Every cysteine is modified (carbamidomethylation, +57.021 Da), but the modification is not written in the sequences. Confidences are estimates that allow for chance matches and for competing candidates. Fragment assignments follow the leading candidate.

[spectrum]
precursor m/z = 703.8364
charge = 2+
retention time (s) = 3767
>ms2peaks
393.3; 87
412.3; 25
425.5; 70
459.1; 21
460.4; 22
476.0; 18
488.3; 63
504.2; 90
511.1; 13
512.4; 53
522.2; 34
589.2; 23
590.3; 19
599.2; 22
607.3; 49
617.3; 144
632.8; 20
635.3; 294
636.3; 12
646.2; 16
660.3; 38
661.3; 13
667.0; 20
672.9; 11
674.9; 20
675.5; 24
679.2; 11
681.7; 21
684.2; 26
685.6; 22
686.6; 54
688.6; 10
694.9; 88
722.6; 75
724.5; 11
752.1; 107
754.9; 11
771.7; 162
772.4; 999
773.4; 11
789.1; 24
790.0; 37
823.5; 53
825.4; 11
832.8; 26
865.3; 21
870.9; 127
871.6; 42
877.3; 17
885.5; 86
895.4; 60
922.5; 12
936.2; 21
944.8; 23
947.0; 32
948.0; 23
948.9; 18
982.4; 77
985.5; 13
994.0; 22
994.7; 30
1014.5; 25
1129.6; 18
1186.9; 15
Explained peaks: y4 (512.4), y5 +Y (675.5), y6 +P (772.4), y7 +I (885.5), y8 +E (1014.5), b4 (393.3), b5 +E (522.2), b6 +I (635.3), b8 +PY (895.4), b9 +S (982.4), b5-H2O (504.2), b6-H2O (617.3), a6 (607.3), precursor-H2O(2+) (694.9), b6+i (636.3), y6+i (773.4)
Top hit: YGGDEIPYSPFR[+6.0201], 0.99
Formula: C59[13C]6H89N15O20
Share of listed intensity explained: 58%
Backbone bonds with an ion: 6 of 11
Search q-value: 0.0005
Protein match: Filamin-C (Flnc, Q8VHX6)
Protein's organism: Mus musculus
Measured neutral mass: 1405.658 Da

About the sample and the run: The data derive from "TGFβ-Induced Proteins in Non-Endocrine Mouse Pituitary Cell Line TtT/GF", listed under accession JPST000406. The sample is from Mus musculus. Sample details: strain: TtT/GF; material: cultured cells; silac mix: vehicle (light) and TGFβ (heavy); fraction: fraction 3. The digest was prepared with trypsin. For these measurements the instrument was LTQ Orbitrap. Expect fragment mass errors of up to 0.5 m/z.